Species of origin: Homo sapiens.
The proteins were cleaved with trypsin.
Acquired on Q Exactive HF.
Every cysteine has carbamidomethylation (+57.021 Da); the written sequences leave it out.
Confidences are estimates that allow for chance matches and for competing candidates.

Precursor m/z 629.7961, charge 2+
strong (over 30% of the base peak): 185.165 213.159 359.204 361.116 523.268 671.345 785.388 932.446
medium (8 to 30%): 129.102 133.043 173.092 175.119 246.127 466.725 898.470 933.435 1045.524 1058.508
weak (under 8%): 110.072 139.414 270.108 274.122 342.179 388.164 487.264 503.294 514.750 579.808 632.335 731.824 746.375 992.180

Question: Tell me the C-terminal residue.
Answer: Arginine, R.

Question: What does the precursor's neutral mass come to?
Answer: It is 1257.578 Da, since (m/z − 1.00728) × 2 gives that value.

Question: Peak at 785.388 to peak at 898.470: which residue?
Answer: Measured gap 113.082 versus residue mass 113.084: a match to leucine or isoleucine (L/I).

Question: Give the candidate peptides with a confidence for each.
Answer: AECLNPSQPSR [99%]

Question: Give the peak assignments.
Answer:
imm. C(cam): 133.043
a2: 173.092
y1: 175.119
internal CL-CO: 246.127
internal CL: 274.122
y3-NH3: 342.179
y3: 359.204
b3: 361.116
internal CLN: 388.164
y4: 487.264
y6: 671.345
y7: 785.388
y8: 898.470
y9: 1058.508
Apparently also in the isolation window: VLIGENEKAER/2 at m/z 629.34, with b2 213.159, y4 503.294, y5 632.335, y6 746.375, y8 932.446, y9 1045.524